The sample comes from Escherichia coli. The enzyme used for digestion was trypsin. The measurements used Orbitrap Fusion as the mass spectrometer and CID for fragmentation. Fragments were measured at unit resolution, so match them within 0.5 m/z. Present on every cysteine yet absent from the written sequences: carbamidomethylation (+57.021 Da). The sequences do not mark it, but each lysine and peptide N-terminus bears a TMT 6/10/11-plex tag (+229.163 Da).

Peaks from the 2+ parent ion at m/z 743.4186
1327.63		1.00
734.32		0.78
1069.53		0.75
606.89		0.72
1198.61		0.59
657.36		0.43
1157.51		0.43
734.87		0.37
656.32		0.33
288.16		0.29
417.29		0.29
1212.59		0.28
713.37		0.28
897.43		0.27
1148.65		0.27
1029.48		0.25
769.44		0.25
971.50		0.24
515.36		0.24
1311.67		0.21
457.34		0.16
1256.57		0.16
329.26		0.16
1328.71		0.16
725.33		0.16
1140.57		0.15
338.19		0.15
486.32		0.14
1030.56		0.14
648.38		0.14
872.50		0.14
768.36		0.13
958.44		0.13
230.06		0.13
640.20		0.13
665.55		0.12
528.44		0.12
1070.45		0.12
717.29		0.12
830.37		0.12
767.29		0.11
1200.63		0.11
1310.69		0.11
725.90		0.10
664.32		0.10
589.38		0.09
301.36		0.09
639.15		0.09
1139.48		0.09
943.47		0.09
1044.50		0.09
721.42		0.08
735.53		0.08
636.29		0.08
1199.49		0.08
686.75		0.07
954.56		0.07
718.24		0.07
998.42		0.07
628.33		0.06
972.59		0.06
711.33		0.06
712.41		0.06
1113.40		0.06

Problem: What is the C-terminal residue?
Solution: Residue: arginine (R).

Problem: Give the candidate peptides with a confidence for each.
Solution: VQAQIQGDEIR
Estimated probability: 0.99
Also possible: none

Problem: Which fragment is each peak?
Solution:
288.16 y2
417.29 y3
589.38 y5
717.29 y6
830.37 y7
958.44 y8
1029.48 y9
515.36 y9^2+
1157.51 y10
329.26 b1
457.34 b2
528.44 b3
656.32 b4
769.44 b5
897.43 b6
954.56 b7
1069.53 b8
1198.61 b9
1311.67 b10
1140.57 y10-17
301.36 a1
628.33 a4
734.32 prec-18^2+
718.24 y6 M+1
1030.56 y9 M+1
1070.45 b8 M+1
1199.49 b9 M+1

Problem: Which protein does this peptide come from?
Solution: Nucleotide-binding protein YajQ (yajQ, P0A8E9), residues 121 to 131.

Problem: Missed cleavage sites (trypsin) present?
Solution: None were missed.

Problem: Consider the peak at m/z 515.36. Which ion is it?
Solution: m/z 515.36 is assigned as y9^2+, that is, the last 9 residues (AQIQGDEIR), charge 2+.

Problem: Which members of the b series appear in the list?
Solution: b1, b2, b3, b4, b5, b6, b7, b8, b9 and b10.